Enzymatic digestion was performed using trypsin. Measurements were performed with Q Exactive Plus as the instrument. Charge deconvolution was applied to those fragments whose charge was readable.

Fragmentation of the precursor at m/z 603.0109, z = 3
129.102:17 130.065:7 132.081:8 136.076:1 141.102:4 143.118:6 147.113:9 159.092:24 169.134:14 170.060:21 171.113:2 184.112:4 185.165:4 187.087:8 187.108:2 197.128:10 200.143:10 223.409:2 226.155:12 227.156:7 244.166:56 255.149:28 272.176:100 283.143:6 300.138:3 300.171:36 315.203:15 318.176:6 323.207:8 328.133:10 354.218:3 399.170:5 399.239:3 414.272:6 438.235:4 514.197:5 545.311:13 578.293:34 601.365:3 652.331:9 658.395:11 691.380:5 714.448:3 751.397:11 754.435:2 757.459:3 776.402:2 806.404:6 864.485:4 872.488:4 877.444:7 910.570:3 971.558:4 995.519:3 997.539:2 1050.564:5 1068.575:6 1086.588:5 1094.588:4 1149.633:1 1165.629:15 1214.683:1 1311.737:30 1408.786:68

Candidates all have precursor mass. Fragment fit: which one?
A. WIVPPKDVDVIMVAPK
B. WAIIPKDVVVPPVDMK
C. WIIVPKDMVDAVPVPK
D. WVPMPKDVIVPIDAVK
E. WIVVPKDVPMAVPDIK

Option A, WIVPPKDVDVIMVAPK.

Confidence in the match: 0.99
Peaks accounted for: 147.113 is y1+, 244.166 is y2+, 315.203 is y3+, 414.272 is y4+, 545.311 is y5+, 658.395 is y6+, 757.459 is y7+, 872.488 is y8+, 971.558 is y9+, 1086.588 is y10+, 1214.683 is y11+, 1311.737 is y12+, 1408.786 is y13+, 754.435 is y14++, 300.171 is b2+, 399.239 is b3+, 1050.564 is b9+, 1149.633 is b10+, 129.102 is y1-H2O+, 226.155 is y2-H2O+, 1068.575 is y10-H2O+, 272.176 is a2+, 143.118 is int(VA-CO), 169.134 is int(VP-CO), 171.113 is int(VA), 197.128 is int(VP), 323.207 is int(PPK), 438.235 is int(PPKD), 652.331 is int(PPKDVD), 159.092 is imm. W